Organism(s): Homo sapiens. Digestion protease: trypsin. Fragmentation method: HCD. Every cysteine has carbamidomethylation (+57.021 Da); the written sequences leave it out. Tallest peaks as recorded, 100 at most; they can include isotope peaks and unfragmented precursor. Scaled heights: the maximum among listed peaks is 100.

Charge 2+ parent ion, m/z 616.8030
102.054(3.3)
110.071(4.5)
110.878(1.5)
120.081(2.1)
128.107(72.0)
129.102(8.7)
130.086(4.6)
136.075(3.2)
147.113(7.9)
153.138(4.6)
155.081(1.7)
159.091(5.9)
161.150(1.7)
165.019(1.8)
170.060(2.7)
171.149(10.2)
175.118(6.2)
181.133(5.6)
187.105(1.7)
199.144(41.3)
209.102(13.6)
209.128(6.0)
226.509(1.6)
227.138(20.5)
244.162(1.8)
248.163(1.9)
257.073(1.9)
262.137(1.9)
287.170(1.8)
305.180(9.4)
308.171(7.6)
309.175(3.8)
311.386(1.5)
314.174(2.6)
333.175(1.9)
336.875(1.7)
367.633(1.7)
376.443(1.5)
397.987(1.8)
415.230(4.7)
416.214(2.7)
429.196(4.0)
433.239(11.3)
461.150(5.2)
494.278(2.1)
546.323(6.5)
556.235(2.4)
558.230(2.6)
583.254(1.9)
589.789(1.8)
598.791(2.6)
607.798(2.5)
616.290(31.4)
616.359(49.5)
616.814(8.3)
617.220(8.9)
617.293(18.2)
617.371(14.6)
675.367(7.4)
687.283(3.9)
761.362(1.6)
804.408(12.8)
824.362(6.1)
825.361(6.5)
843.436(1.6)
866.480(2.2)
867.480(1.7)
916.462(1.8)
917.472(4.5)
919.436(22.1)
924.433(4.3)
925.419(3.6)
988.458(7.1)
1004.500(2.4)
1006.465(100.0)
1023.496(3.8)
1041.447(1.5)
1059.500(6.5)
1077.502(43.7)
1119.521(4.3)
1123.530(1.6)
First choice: (+42.01)-IASDEEIQGTK (confidence 0.99)
Mods: acetylation on the N-terminus
Calculated mass: 1231.5932 Da
Matched intensity: 59%
Backbone bonds with an ion: 10 of 10
From protein: Palladin (PALLD, Q8WX93)
Position in protein: 891-901
Observed mass: 1231.591 Da
Residues whose order the peaks leave open: none
Peak assignments:
m/z 102.054: imm. E
m/z 128.107: a1
m/z 129.102: y1-H2O
m/z 130.086: y1-NH3
m/z 147.113: y1
m/z 199.144: a2
m/z 209.128: b2-H2O
m/z 227.138: b2
m/z 248.163: y2
m/z 287.170: y3-H2O
m/z 305.180: y3
m/z 314.174: b3
m/z 415.230: y4-H2O
m/z 416.214: y4-NH3
m/z 429.196: b4
m/z 433.239: y4
m/z 461.150: int. SDEE
m/z 546.323: y5
m/z 607.798: precursor-H2O++
m/z 675.367: y6
m/z 687.283: b6
m/z 804.408: y7
m/z 919.436: y8
m/z 988.458: y9-H2O
m/z 1006.465: y9
m/z 1059.500: y10-H2O
m/z 1077.502: y10